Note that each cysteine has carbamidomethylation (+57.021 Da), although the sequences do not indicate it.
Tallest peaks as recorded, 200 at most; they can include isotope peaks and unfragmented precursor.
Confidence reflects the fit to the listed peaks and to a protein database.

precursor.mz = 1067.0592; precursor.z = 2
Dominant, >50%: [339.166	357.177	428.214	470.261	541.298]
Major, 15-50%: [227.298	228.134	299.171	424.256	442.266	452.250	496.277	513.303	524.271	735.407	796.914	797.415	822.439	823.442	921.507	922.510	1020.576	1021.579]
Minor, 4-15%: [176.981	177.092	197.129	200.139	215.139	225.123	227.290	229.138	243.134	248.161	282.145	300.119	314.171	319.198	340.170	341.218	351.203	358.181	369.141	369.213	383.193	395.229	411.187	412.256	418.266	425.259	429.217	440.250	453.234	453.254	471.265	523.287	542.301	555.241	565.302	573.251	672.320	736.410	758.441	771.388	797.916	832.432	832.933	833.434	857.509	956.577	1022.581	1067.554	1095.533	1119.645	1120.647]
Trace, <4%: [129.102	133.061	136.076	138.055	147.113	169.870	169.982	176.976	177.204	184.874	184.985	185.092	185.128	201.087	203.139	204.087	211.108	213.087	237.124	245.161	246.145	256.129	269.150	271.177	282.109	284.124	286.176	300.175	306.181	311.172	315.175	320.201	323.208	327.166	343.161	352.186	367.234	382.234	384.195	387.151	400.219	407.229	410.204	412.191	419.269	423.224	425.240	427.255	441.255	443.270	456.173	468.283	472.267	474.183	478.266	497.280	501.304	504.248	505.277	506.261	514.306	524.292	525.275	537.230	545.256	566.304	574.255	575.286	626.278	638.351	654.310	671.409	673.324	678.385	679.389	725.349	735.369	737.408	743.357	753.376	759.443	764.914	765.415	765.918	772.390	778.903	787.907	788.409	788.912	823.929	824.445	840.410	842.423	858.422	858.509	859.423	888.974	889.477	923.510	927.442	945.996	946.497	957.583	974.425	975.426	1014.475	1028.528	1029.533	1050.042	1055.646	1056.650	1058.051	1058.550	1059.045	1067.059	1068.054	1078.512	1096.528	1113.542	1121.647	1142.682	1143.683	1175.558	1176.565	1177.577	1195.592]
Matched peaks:
| m/z | ion |
|---|---|
| 147.11 | y(1)+ +K |
| 248.16 | y(2)+ +T |
| 319.20 | y(3)+ +A |
| 418.27 | y(4)+ +V |
| 565.30 | y(5)+ +M(ox) |
| 678.39 | y(6)+ +L |
| 735.41 | y(7)+ +G |
| 822.44 | y(8)+ +S |
| 921.51 | y(9)+ +V |
| 1020.58 | y(10)+ +V |
| 1119.65 | y(11)+ +V |
| 796.91 | y(16)++ |
| 832.43 | y(17)++ +A |
| 888.97 | y(18)++ +L |
| 946.00 | y(19)++ +N |
| 243.13 | b(2)+ +EI |
| 357.18 | b(3)+ +N |
| 470.26 | b(4)+ +L |
| 541.30 | b(5)+ +A |
| 638.35 | b(6)+ +P |
| 753.38 | b(7)+ +D |
| 840.41 | b(8)+ +S |
| 927.44 | b(9)+ +S |
| 1014.48 | b(10)+ +S |
| 1113.54 | b(11)+ +V |
| 129.10 | y(1)-H2O+ |
| 501.30 | y(5)-CH4SO+ |
| 671.41 | y(7)-CH4SO+ |
| 758.44 | y(8)-CH4SO+ |
| 857.51 | y(9)-CH4SO+ |
| 956.58 | y(10)-CH4SO+ |
| 1055.65 | y(11)-CH4SO+ |
| 1142.68 | y(12)-CH4SO+ |
| 764.91 | y(16)-CH4SO++ |
| 787.91 | y(16)-H2O++ |
| 225.12 | b(2)-H2O+ |
| 339.17 | b(3)-H2O+ |
| 452.25 | b(4)-H2O+ |
| 453.23 | b(4)-NH3+ |
| 523.29 | b(5)-H2O+ |
| 524.27 | b(5)-NH3+ |
| 735.37 | b(7)-H2O+ |
| 1095.53 | b(11)-H2O+ |
| 1195.59 | b(12)-NH3+ |
| 215.14 | a(2)+ |
| 442.27 | a(4)+ |
| 513.30 | a(5)+ |
| 1058.05 | prec-H2O++ |
| 1067.06 | prec++ |
| 185.09 | int PD-CO |
| 185.13 | int LA |
| 200.14 | int IN-CO |
| 213.09 | int PD |
| 228.13 | int IN |
| 282.11 | int PDS-H2O |
| 284.12 | int APD |
| 286.18 | int SVV |
| 299.17 | int NLA |
| 300.12 | int PDS |
| 341.22 | int INL |
| 387.15 | int PDSS |
| 412.26 | int INLA |
| 474.18 | int PDSSS |
| 573.25 | int PDSSSV |
| 229.14 | int IN isotope |
| 300.18 | int NLA isotope |
| 320.20 | y(3)+ isotope |
| 340.17 | b(3)-H2O+ isotope |
| 358.18 | b(3)+ isotope |
| 419.27 | y(4)+ isotope |
| 443.27 | a(4)+ isotope |
| 453.25 | b(4)-H2O+ isotope |
| 471.27 | b(4)+ isotope |
| 472.27 | b(4)+ 2nd isotope |
| 514.31 | a(5)+ isotope |
| 524.29 | b(5)-H2O+ isotope |
| 525.28 | b(5)-NH3+ isotope |
| 542.30 | b(5)+ isotope |
| 566.30 | y(5)+ isotope |
| 574.26 | int PDSSSV isotope |
| 679.39 | y(6)+ isotope |
| 736.41 | y(7)+ isotope |
| 737.41 | y(7)+ 2nd isotope |
| 759.44 | y(8)-CH4SO+ isotope |
| 765.42 | y(16)-CH4SO++ isotope |
| 765.92 | y(16)-CH4SO++ 2nd isotope |
| 788.41 | y(16)-H2O++ isotope |
| 788.91 | y(16)-H2O++ 2nd isotope |
| 797.42 | y(16)++ isotope |
| 797.92 | y(16)++ 2nd isotope |
| 823.44 | y(8)+ isotope |
| 824.45 | y(8)+ 2nd isotope |
| 832.93 | y(17)++ isotope |
| 833.43 | y(17)++ 2nd isotope |
| 858.51 | y(9)-CH4SO+ isotope |
| 889.48 | y(18)++ isotope |
| 922.51 | y(9)+ isotope |
| 923.51 | y(9)+ 2nd isotope |
| 946.50 | y(19)++ isotope |
| 957.58 | y(10)-CH4SO+ isotope |
| 1021.58 | y(10)+ isotope |
| 1022.58 | y(10)+ 2nd isotope |
| 1056.65 | y(11)-CH4SO+ isotope |
| 1058.55 | prec-H2O++ isotope |
| 1059.05 | prec-H2O++ 2nd isotope |
| 1096.53 | b(11)-H2O+ isotope |
| 1120.65 | y(11)+ isotope |
| 1121.65 | y(11)+ 2nd isotope |
| 1143.68 | y(12)-CH4SO+ isotope |
Top candidate: EINLAPDSSSVVVSGLM(ox)VATK, probability 99%
Modifications: oxidation on M17
Molecular formula: C91H157N23O33S
Precursor mass error: +0.2 ppm
Matched intensity: 72%
Backbone bonds with an ion: 19 of 20
Protein match: Fibronectin (FN1, P02751)
Location: 1858-1878
Organism: Homo sapiens
Measured neutral mass: 2132.104 Da
Residues the ladder does not order: E1-I2

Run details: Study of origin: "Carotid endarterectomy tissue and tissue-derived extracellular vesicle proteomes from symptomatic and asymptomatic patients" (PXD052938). The sample derives from Homo sapiens. Tissue was pulverised and extracted in RIPA buffer. EVs were isolated by collagenase digestion, size exclusion chromatography and density gradient ultracentrifugation. Digestion used the PreOmics iST kit (Lys-C/trypsin). Label-free LC-MS/MS was run on an Orbitrap Exploris 480. Enzyme used for proteolysis: trypsin. How were the spectra acquired? On Orbitrap Exploris 480, using HCD.